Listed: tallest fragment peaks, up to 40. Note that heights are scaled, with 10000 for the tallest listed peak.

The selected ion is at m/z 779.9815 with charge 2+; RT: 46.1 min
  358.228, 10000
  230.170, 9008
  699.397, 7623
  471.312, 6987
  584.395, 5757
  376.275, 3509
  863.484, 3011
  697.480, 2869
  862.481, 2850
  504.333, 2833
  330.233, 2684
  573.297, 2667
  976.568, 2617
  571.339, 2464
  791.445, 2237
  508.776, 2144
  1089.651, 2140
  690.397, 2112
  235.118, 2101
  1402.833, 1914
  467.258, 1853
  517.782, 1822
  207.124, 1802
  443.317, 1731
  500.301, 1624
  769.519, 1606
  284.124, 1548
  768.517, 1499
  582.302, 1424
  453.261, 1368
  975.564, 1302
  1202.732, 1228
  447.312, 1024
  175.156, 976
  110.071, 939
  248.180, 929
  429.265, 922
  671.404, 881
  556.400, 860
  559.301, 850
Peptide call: (tmt)-QIIIATGEGAK(tmt)
Match confidence: very strong
Competing matches: none found
Share of listed intensity explained: 58%
Observed mass: 1557.948 Da
Residues the ladder does not order: G7-E8
Matched peaks:
230.170: tag ion
330.233: a1
358.228: b1
376.275: y1
443.317: a2
447.312: y2
471.312: b2
504.333: y3
556.400: a3
584.395: b3
690.397: y5
697.480: b4
768.517: b5
791.445: y6
862.481: y7
863.484: y7 13C
975.564: y8

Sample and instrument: Cleaved with trypsin.